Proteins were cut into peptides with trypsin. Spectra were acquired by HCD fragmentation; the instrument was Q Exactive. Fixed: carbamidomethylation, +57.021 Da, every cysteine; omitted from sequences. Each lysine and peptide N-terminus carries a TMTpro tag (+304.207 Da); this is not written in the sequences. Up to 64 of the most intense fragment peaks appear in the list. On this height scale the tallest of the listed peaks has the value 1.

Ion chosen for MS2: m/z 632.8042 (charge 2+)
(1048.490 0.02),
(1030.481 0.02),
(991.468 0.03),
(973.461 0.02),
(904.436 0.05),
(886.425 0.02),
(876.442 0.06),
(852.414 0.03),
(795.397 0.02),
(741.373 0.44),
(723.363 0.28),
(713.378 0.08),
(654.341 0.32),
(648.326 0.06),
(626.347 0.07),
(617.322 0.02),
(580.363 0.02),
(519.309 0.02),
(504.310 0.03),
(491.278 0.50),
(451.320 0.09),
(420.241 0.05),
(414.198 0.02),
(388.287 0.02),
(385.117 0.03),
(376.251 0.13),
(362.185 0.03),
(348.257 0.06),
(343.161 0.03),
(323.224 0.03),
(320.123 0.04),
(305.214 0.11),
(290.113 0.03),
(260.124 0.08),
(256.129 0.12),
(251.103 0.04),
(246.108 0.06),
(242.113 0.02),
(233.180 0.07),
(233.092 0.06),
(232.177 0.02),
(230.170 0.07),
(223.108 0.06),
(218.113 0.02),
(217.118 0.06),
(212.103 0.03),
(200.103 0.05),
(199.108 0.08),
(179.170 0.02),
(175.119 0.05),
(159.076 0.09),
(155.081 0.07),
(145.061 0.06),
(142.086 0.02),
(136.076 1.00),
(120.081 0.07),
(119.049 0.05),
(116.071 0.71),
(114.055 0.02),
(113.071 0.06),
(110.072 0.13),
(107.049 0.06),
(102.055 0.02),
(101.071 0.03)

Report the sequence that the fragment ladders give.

The precursor ion (m/z 632.8042, charge 2+) has a neutral mass of 1263.594 Da.

Reading from the N-terminal end, the b series starts at a proton (1.007):
b1 376.251: +375.244 = A with the terminal +304.21
b2 491.278: +115.027 = D
b3 654.341: +163.063 = Y
b4 741.373: +87.032 = S
b5 904.436: +163.063 = Y
b6 991.468: +87.032 = S
b7 1048.490: +57.022 = G
Taking water and the last b ion from MH+ leaves 198.10 = possibly P + T

Result: ADYSYSG{198.10}, incomplete where a mass is shown.

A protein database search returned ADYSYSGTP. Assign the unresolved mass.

- TP: calculated 198.100, observed 198.10
Calculated mass 1263.594 Da; observed 1263.594 Da.

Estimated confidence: 99%
Peaks accounted for: 116.071: y1 | 136.076: Imm-Y | 145.061: int. SG | 159.076: int. GT | 199.108: y2-H2O | 217.118: y2 | 223.108: int. YS-CO | 233.092: int. YS-H2O | 246.108: int. SGT | 251.103: int. YS | 256.129: y3-H2O | 305.214: tag ion | 343.161: y4-H2O | 348.257: a1 | 376.251: b1 | 491.278: b2 | 626.347: a3 | 654.341: b3 | 713.378: a4 | 723.363: b4-H2O | 741.373: b4 | 876.442: a5 | 886.425: b5-H2O | 904.436: b5 | 973.461: b6-H2O | 991.468: b6 | 1030.481: b7-H2O | 1048.490: b7